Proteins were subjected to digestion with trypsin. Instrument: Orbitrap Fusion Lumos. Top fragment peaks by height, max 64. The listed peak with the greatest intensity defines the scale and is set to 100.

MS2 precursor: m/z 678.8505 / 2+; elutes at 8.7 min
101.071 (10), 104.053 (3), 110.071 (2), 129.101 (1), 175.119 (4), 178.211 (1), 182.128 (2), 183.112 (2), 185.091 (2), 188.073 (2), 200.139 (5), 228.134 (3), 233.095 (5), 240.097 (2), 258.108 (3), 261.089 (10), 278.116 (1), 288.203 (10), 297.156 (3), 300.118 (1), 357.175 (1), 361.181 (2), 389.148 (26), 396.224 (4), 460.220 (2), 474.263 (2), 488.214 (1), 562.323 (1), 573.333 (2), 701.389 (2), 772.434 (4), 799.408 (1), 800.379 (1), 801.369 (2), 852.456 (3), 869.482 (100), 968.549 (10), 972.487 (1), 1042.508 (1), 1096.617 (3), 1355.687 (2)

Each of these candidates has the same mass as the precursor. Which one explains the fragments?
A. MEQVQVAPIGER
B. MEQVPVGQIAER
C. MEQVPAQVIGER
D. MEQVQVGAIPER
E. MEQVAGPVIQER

The answer is C. A count of matched b and y ions gives 9 for A, 8 for B, 12 for C, 7 for D and 7 for E.

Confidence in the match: 99%
Annotation: 101.071 is imm(Q), 104.053 is imm(M), 175.119 is y1, 200.139 is int. QV-CO, 228.134 is int. QV, 233.095 is a2, 240.097 is int. EQ-H2O, 258.108 is int. EQ, 261.089 is b2, 297.156 is int. PAQ, 357.175 is int. EQV, 361.181 is y3, 389.148 is b3, 396.224 is int. QVPA, 460.220 is a4, 474.263 is y4, 488.214 is b4, 573.333 is y5, 701.389 is y6, 772.434 is y7, 852.456 is y8-NH3, 869.482 is y8, 968.549 is y9, 1096.617 is y10